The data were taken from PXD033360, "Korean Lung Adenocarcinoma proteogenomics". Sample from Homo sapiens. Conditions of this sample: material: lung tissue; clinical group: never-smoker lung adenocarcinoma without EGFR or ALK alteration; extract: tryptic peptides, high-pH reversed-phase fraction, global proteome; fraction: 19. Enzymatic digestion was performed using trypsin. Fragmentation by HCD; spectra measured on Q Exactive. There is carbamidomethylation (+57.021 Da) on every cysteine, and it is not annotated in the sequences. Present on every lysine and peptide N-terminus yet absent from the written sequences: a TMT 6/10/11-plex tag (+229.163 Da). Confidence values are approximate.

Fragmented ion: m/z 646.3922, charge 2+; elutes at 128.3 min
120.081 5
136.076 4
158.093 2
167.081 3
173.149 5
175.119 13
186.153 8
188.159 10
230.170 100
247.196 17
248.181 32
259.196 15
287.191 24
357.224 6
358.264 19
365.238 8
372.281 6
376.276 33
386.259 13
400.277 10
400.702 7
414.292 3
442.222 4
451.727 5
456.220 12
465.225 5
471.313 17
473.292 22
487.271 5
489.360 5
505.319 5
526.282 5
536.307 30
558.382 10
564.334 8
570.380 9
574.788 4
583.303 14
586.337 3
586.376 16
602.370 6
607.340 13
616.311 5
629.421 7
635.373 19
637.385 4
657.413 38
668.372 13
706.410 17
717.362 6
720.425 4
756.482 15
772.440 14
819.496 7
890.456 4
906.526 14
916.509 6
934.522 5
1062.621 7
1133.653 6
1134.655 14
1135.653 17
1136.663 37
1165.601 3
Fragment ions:
- 376.276: y1
- 536.307: y2
- 635.373: y3
- 706.410: y4
- 819.496: y5
- 906.526: y6
- 287.191: b1
- 386.259: b2
- 473.292: b3
- 586.376: b4
- 657.413: b5
- 756.482: b6
- 916.509: b7
- 259.196: a1
- 358.264: a2
- 558.382: a4
- 629.421: a5
- 637.385: parent-18^2
- 230.170: cleaved tag
What it could be:
1) GVSLAVCK (near certain)
Elemental formula: C51[13C]8H104N12[15N]2O15S
Calculated mass: 1290.7735 Da
Mass error: -2.9 ppm
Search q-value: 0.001
Precursor neutral mass: 1290.770 Da
Peptide ends: one end was not made by the enzyme
Residues the ladder does not order: none